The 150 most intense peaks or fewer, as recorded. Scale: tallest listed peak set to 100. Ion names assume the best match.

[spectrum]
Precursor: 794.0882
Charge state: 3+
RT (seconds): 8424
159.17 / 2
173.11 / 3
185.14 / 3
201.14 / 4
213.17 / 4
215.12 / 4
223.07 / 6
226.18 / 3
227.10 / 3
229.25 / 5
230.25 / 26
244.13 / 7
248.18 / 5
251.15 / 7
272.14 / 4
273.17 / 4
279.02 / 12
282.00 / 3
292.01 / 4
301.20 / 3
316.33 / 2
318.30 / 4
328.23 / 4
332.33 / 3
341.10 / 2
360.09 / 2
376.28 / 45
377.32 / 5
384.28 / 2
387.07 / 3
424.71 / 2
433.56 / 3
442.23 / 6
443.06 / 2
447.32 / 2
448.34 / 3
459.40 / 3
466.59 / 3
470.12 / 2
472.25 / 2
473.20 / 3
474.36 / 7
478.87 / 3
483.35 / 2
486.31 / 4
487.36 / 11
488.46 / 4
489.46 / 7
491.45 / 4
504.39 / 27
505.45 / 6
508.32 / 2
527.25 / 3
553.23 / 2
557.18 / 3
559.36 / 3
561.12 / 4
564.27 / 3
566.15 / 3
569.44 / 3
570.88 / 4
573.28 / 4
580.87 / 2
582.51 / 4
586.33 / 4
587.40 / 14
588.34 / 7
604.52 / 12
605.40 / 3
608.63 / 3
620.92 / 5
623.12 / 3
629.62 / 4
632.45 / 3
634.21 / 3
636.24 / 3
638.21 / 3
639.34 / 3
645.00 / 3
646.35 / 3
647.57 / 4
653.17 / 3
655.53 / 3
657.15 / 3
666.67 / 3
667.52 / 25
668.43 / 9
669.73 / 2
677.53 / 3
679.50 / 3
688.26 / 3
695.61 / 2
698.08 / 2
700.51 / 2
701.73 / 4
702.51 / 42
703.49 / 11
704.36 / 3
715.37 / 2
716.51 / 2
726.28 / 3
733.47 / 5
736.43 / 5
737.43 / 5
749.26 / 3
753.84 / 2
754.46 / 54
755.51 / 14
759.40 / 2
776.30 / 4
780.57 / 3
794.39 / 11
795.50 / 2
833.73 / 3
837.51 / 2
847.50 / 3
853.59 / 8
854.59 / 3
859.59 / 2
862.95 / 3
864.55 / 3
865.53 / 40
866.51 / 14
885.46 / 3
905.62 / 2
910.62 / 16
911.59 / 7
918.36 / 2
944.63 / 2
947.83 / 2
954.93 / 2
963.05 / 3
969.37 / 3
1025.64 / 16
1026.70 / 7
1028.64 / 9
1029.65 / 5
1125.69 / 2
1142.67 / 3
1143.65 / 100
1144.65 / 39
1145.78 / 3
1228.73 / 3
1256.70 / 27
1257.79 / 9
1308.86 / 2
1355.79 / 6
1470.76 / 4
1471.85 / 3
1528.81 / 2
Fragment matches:
| m/z | ion |
|---|---|
| 376.28 | y(1) +K(tmt) |
| 504.39 | y(2) +Q |
| 667.52 | y(3) +Y |
| 754.46 | y(4) +S |
| 853.59 | y(5) +V |
| 910.62 | y(6) +G |
| 1025.64 | y(7) +D |
| 474.36 | b(2) +(tmt)-PF |
| 587.40 | b(3) +L |
| 702.51 | b(4) +D |
| 865.53 | b(5) +Y |
| 1028.64 | b(6) +Y |
| 1143.65 | b(7) +D |
| 1256.70 | b(8) +L |
| 1355.79 | b(9) +V |
| 1470.76 | b(10) +D |
| 487.36 | y(2)-NH3 |
| 569.44 | b(3)-H2O |
| 847.50 | b(5)-H2O |
| 377.32 | y(1) isotope |
| 488.46 | y(2)-NH3 isotope |
| 505.45 | y(2) isotope |
| 588.34 | b(3) isotope |
| 668.43 | y(3) isotope |
| 703.49 | b(4) isotope |
| 755.51 | y(4) isotope |
| 854.59 | y(5) isotope |
| 866.51 | b(5) isotope |
| 911.59 | y(6) isotope |
| 1026.70 | y(7) isotope |
| 1029.65 | b(6) isotope |
| 1144.65 | b(7) isotope |
| 1257.79 | b(8) isotope |
| 1471.85 | b(10) isotope |
Sequence: (tmt)-PFLDYYDLVDGVSYQK(tmt) [0.99]
Elemental formula: C107[13C]8H168N20[15N]2O32 | Error: +1.0 ppm | Bonds covered: 14 of 15 | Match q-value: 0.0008 | From protein: Torsin-1A (TOR1A, O14656) | Position in protein: 185-200 | Neutral mass: 2379.243 Da | Order not fixed by the main ion series: P1-F2

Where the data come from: The analysed material came from Homo sapiens. Enzyme used for proteolysis: trypsin. Tandem mass spectra were obtained on Orbitrap Fusion by means of HCD fragmentation. The fragment scans are low resolution (about ±0.5 m/z).